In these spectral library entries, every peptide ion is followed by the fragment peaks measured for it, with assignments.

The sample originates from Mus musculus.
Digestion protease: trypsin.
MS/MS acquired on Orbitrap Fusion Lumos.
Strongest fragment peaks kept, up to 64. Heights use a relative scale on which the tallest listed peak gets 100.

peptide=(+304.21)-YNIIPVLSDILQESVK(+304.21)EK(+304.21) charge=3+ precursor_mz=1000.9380
110.072	4
120.082	7
136.076	10 = imm(Y)
159.093	4
169.135	10 = internal PV-CO
175.122	4
197.130	15 = internal PV
200.141	7 = internal NI-CO
201.125	4 = internal LS
228.136	5 = internal NI
230.171	27
233.181	6
248.196	4
278.115	4
305.216	19 = whole tag
310.213	9 = internal IPV
316.152	7 = internal LSD
388.291	8
397.248	4 = internal PVLS
404.753	6
420.242	4
440.286	9 = a1
451.323	27 = y1
468.280	23 = b1
494.263	7
512.275	23 = internal PVLSD
523.265	4
540.291	4
554.327	7 = a2
580.361	14 = y2
582.324	61 = b2
597.359	6
599.887	4 = y5²⁺
625.362	10 = internal PVLSDI
664.424	6 = y6²⁺
667.413	35 = a3
694.418	8
695.408	97 = b3
728.447	4 = y7²⁺
738.448	5
780.499	10 = a4
781.493	4
785.471	5
791.464	4 = b4-NH3
808.492	100 = b4
857.549	7
876.514	7
1004.620	10 = b6
1005.610	6
1012.673	13 = y3
1043.654	5
1097.163	4 = y14²⁺
1097.650	5
1111.745	4 = y4
1117.697	4 = b7
1173.674	4
1198.771	8 = y5
1319.767	5 = b9
1327.822	5 = y6
1415.829	4 = b10-NH3
1423.853	4
1424.306	4
1456.872	4
1568.963	4 = y8
ID confidence: near certain

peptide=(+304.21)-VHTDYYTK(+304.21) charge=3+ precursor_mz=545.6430
102.056	3
104.053	4
110.072	90 = imm(H)
120.081	3
136.076	57 = imm(Y)
171.077	2
175.120	6
189.088	2 = internal TD-CO
217.083	7 = internal TD
230.171	19
233.180	3
239.116	5 = internal HT
251.104	4
257.178	10
271.176	38 = b2²⁺
280.181	3
298.698	13
299.143	3
299.687	4
305.216	28 = whole tag
307.702	4
312.694	10 = b3-H2O²⁺
321.700	16 = b3²⁺
323.228	7
334.216	11
336.132	4 = internal HTD-H2O
343.223	2
354.142	6 = internal HTD
357.199	8
370.208	40 = b4-H2O²⁺
376.291	16 = a1
378.714	3
379.214	100 = b4²⁺
388.291	10
392.249	6
403.284	3
404.285	81 = b1
437.741	9
446.748	11
450.321	3
451.322	41 = y1
460.743	6 = b5²⁺
461.311	3
513.348	5 = a2
523.288	4
534.357	4 = y2-H2O
541.345	17 = b2
552.370	45 = y2
562.352	3
592.321	3
602.306	4
603.300	3
610.324	5
715.432	19 = y3
739.413	3 = b4-H2O
757.421	14 = b4
826.402	4
878.499	5 = y4
883.414	6
907.503	3
920.477	3 = b5
934.511	3
935.506	3
993.529	4 = y5
ID confidence: near certain

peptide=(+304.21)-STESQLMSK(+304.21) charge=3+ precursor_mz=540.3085
101.071	32 = imm(Q)
102.055	33 = imm(E)
104.053	27 = imm(M)
110.072	59
120.081	19
136.077	17
169.134	15
175.120	12
181.062	13
198.088	7 = internal SQ-H2O
216.100	12 = internal SQ
217.138	8
230.171	37
233.129	10
248.195	7
284.086	8
302.670	8
305.216	41 = whole tag
323.227	14
372.207	8
388.291	14
392.248	37 = b1
408.789	15
420.243	22
451.322	59 = y1
475.287	26 = b2-H2O
493.297	37 = b2
520.315	10
535.261	9
538.355	100 = y2
548.375	31
594.349	12 = a3
622.339	77 = b3
635.337	19
661.461	15
669.393	38 = y3
670.406	10
674.347	8
691.359	43 = b4-H2O
692.358	73
709.371	36 = b4
726.402	17
747.748	8
764.460	7
782.489	8 = y4
809.441	17 = a5
819.418	12 = b5-H2O
837.438	53 = b5
919.549	11
923.514	11
924.545	21
925.554	28
926.583	21
1427.889	9
ID confidence: near certain

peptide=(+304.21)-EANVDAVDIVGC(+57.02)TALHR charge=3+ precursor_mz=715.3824
105.877	6
110.072	21 = imm(H)
114.358	7
136.076	8
175.120	41 = y1
201.126	7
203.267	7
215.104	13
216.100	6
230.172	29
233.181	6
240.136	8 = y4-NH3²⁺
248.196	7
251.221	6
272.173	12
274.398	6
305.216	25 = whole tag
310.174	12
343.211	6
351.858	5
359.709	17
369.224	10
376.292	18
388.297	8
404.284	58
412.406	6
417.224	16
417.719	7
419.259	21
434.260	27 = b1
451.324	40
490.340	8
491.330	8
496.303	8 = y4
505.296	12 = b2
517.370	76
518.329	19
566.351	8
588.441	8
597.355	10 = y5
616.440	100
617.398	27
619.341	86 = b3
630.407	8
687.506	8
713.421	14
717.467	16
718.415	16 = b4
797.379	9 = y7-NH3
814.402	66 = y7
816.414	9 = b5-NH3
833.437	57 = b5
904.476	31 = b6
913.461	42 = y8
978.582	8
1026.550	10 = y9
1118.575	23 = b8
1141.590	20 = y10
1233.641	9
1268.740	9
1273.755	15
1274.749	33
1276.708	20
1808.768	7
ID confidence: very likely

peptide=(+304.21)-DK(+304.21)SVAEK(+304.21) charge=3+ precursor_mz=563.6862
173.150	12
175.120	9
175.157	7
230.172	69
233.180	14
305.214	24 = whole tag
388.290	14
420.244	35 = b1
451.321	28 = y1
456.299	7
470.298	13 = b3²⁺
505.833	11
519.829	16 = b4²⁺
555.347	11 = b5²⁺
580.368	20 = y2
619.871	12 = b6²⁺
635.405	16 = y6²⁺
651.404	43 = y3
692.924	12
697.430	13
730.434	14
750.472	16 = y4
764.461	23
766.965	66
767.464	96
783.454	7
784.466	12
819.481	6 = y5-H2O
837.502	25 = y5
854.533	7
855.539	13
877.519	7
882.534	15
884.531	16
939.577	7 = b3
953.586	14
954.581	19
969.661	9
970.635	26
971.636	64
1077.592	7
1082.603	11
1083.620	14
1084.619	14
1101.605	7
1113.675	8
1114.685	14
1223.703	7
1228.737	7
1229.734	13
1230.708	9
1286.746	8
1303.766	10
1304.764	15
1348.762	12
1358.786	8
1360.788	16
1362.789	15
1366.777	32
1376.798	58
1378.809	100
1379.794	29
1380.805	58
1404.802	9
ID confidence: near certain